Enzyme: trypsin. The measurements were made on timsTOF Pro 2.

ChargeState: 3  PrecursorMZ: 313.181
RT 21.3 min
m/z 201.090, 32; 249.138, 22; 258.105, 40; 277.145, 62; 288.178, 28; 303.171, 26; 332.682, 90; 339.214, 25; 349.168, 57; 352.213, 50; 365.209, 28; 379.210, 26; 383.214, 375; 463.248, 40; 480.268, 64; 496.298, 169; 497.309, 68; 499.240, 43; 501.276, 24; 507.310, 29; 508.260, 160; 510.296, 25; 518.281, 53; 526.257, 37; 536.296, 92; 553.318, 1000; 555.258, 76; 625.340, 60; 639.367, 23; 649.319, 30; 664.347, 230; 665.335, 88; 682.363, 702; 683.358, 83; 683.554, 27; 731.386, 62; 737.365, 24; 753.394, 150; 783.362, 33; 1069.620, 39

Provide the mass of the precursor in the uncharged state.
By the relation M = (m/z − 1.00728) × 3, M is 936.521 Da.

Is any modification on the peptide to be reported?
None.

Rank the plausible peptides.
LAAEGLAHR (0.90)

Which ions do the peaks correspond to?
y5 553.318; y6 682.363; y3 383.214; y6-H2O 664.347; y4 496.298; y7 753.394; y5-NH3 536.296; y6-H2O++ 332.682; y6-NH3 665.335; int. GLAH 379.210

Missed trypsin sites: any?
Zero missed sites.

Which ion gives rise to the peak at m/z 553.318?
m/z 553.318 is labelled y5, which refers to the last 5 residues (GLAHR), charge 1+.

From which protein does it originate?
Protein FAM25A (FAM25A, B3EWG3), residues 8 to 16.